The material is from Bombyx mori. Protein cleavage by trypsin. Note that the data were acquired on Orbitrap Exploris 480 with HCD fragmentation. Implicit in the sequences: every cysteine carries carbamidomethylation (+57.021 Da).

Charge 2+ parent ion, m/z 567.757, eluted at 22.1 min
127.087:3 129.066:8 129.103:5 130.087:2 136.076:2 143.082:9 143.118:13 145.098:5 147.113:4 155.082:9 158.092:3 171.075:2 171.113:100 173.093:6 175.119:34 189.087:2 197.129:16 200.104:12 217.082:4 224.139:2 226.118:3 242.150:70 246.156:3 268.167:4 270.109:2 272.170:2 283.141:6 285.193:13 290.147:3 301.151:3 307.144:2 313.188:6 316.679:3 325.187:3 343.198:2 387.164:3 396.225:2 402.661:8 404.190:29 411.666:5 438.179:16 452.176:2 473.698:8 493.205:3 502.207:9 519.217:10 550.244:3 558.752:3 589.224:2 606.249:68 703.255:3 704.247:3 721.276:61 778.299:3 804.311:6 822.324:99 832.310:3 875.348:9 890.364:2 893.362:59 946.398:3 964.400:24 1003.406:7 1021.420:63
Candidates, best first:
1. LGAATDSDNDR [very strong, 99%]
Theoretical neutral mass: 1133.4949 Da
Matched intensity: 90%
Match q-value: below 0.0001
Protein match: 30K protein 8 (100146102, H9J4M4)
Position in protein: 125-135
Measured neutral mass: 1133.499 Da
Order not fixed by the main ion series: none
Peak annotations:
| m/z | ion |
|---|---|
| 129.07 | internal GA |
| 143.08 | internal AA |
| 143.12 | a2 |
| 145.10 | internal AT-CO |
| 155.08 | internal AT-H2O |
| 158.09 | y1-NH3 |
| 171.11 | b2 |
| 173.09 | internal AT |
| 175.12 | y1 |
| 189.09 | internal TD-CO |
| 200.10 | internal GAA |
| 217.08 | internal TD |
| 224.14 | b3-H2O |
| 242.15 | b3 |
| 285.19 | a4 |
| 290.15 | y2 |
| 301.15 | internal GAAT |
| 313.19 | b4 |
| 387.16 | y3-NH3 |
| 396.23 | b5-H2O |
| 402.66 | y7-H2O²⁺ |
| 404.19 | y3 |
| 411.67 | y7²⁺ |
| 438.18 | y8-H2O²⁺ |
| 473.70 | y9-H2O²⁺ |
| 502.21 | y10-H2O²⁺ |
| 519.22 | y4 |
| 558.75 | precursor-H2O²⁺ |
| 589.22 | y5-NH3 |
| 606.25 | y5 |
| 704.25 | y6-NH3 |
| 721.28 | y6 |
| 804.31 | y7-H2O |
| 822.32 | y7 |
| 875.35 | y8-H2O |
| 893.36 | y8 |
| 964.40 | y9 |
| 1003.41 | y10-H2O |
| 1021.42 | y10 |